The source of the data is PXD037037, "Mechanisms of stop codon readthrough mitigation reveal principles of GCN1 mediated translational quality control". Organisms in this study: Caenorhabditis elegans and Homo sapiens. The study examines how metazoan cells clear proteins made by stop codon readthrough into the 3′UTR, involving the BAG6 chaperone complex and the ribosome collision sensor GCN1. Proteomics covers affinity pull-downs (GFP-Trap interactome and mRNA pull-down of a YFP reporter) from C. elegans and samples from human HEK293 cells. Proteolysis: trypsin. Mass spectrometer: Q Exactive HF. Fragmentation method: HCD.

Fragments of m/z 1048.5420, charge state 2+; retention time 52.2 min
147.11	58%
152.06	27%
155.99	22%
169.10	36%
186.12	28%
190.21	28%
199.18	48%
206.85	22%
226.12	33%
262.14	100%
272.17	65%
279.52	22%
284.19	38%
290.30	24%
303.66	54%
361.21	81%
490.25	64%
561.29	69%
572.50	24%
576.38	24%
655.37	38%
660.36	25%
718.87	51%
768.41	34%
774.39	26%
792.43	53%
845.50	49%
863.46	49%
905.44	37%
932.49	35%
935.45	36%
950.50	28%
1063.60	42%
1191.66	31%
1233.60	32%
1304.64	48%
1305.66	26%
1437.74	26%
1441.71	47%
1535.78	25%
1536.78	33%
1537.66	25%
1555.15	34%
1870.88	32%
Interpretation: IIGAK[Carbamidomethyl]DHASIQMNVAEVDK
Probability correct: 0.70
Annotation: y2 = 262.14, y3 = 361.21, y5 = 561.29, y4 = 490.25, y1 = 147.11, b7 = 792.43, b13²⁺ = 718.87, b8 = 863.46, a2 = 199.18, y12 = 1304.64, y13 = 1441.71, b10 = 1063.60, b6 = 655.37, b3 = 284.19, y8 = 905.44, y17²⁺ = 935.45, b9-H2O = 932.49, b14²⁺ = 768.41, b14 M+1 = 1536.78, y11 = 1233.60, b11 = 1191.66, b9 = 950.50, b12-NH3 = 1305.66, y7 = 774.39, y6 = 660.36, b14 = 1535.78